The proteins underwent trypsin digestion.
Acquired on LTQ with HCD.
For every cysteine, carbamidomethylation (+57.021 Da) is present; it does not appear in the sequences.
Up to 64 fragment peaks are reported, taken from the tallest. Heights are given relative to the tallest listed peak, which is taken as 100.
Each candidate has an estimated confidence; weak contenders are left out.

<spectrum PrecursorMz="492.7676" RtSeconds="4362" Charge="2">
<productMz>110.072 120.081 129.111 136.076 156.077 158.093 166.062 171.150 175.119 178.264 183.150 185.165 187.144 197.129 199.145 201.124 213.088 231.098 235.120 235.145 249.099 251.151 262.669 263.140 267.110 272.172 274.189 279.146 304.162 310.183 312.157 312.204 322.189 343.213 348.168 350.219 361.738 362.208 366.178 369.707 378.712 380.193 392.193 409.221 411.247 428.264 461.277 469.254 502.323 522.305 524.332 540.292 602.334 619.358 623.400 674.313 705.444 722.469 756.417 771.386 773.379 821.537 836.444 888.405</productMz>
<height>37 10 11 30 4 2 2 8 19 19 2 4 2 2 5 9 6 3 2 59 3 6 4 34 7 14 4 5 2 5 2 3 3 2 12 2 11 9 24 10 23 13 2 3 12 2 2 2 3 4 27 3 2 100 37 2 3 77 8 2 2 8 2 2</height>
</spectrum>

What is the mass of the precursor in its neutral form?
983.521 Da. Working: subtract the proton mass 1.00728 from the m/z, then multiply by 2.

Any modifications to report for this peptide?
The answer is no.

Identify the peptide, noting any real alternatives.
DIHPIFSR
Chance of being right: 98%

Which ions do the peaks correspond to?
immonium H at 110.072, immonium F at 120.081, y1-NH3 at 158.093, y1 at 175.119, a2 at 201.124, y5^2 at 310.183, b3-H2O at 348.168, b3 at 366.178, y6-H2O^2 at 369.707, y6^2 at 378.712, y3-NH3 at 392.193, y3 at 409.221, y4 at 522.305, y5-NH3 at 602.334, y5 at 619.358, y6 at 756.417
Another precursor seems to contribute: YVVVIHVR [z=2] - b2 at 263.140, y2 at 274.189, b3 at 362.208, y3 at 411.247, b4 at 461.277, y4 at 524.332, y5 at 623.400, y6 at 722.469, y7 at 821.537